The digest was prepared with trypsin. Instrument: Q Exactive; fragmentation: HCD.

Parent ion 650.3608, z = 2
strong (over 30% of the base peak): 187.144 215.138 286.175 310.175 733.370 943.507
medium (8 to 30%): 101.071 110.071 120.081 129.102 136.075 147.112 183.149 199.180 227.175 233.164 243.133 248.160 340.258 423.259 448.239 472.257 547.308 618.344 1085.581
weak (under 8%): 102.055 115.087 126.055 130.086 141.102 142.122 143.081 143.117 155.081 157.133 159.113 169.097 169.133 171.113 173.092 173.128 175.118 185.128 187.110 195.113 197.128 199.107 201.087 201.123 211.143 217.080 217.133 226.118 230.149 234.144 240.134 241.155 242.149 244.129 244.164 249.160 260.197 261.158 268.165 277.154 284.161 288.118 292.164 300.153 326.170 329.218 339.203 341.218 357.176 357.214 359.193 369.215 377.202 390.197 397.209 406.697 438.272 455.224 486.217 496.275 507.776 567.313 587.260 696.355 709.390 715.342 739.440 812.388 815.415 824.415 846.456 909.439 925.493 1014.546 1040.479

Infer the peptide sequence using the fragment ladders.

Precursor m/z 650.3608, charge 2+, neutral mass 1298.707 Da.

y series, C-terminal residue first, counted from water plus a proton (19.018):
y1 147.112: +128.094 = K
y2 248.160: +101.048 = T
y3 377.202: +129.042 = E
y4 448.239: +71.037 = A
y5 547.308: +99.069 = V
y6 618.344: +71.036 = A
y7 733.370: +115.026 = possibly D
y8 846.456: +113.086 = L/I
y9 943.507: +97.051 = P
y10 1014.546: +71.039 = A
y11 1085.581: +71.035 = A
Between the last y ion and the whole peptide (MH+): 214.13 = possibly L/I + T

The b series goes from the N-terminus, and its starting value is a proton (1.007):
b2 215.138: +214.131 = possibly L/I + T
b3 286.175: +71.037 = A
b4 357.214: +71.039 = A

Together the steps give [214.131]AAPL[115.026]AVAETK, with each open stretch written as its mass. Leu and Ile weigh the same, so both are written L.

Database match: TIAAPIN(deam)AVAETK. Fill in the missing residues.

214.131 = TI (calculated 214.132)
115.026 = N(deam) (calculated 115.027)
Calculated mass 1298.708 Da; observed 1298.707 Da.

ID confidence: 99%
Peak identities: 102.055 is E immonium; 115.087 is AA-28 internal; 129.102 is y1-18; 130.086 is y1-17; 141.102 is AP-28 internal; 143.081 is AA internal; 143.117 is AV-28 internal; 147.112 is y1; 157.133 is IA-28 internal; 169.097 is AP internal; 171.113 is AV internal; 173.092 is AE-28 internal; 183.149 is PI-28 internal; 185.128 is IA internal; 187.144 is a2; 197.128 is b2-18; 201.087 is AE internal; 211.143 is PI internal; 215.138 is b2; 230.149 is y2-18; 240.134 is AAP internal; 242.149 is AVA internal; 248.160 is y2; 268.165 is b3-18; 286.175 is b3; 300.153 is IN(deam)A internal; 326.170 is PIN(deam) internal; 329.218 is a4; 339.203 is b4-18; 357.176 is N(deam)AVA internal; 357.214 is b4; 359.193 is y3-18; 377.202 is y3; 397.209 is APIN(deam) internal; 448.239 is y4; 472.257 is y9^2; 496.275 is PIN(deam)AV internal; 507.776 is y10^2; 547.308 is y5; 567.313 is PIN(deam)AVA internal; 618.344 is y6; 733.370 is y7; 846.456 is y8; 925.493 is y9-18; 943.507 is y9; 1014.546 is y10; 1085.581 is y11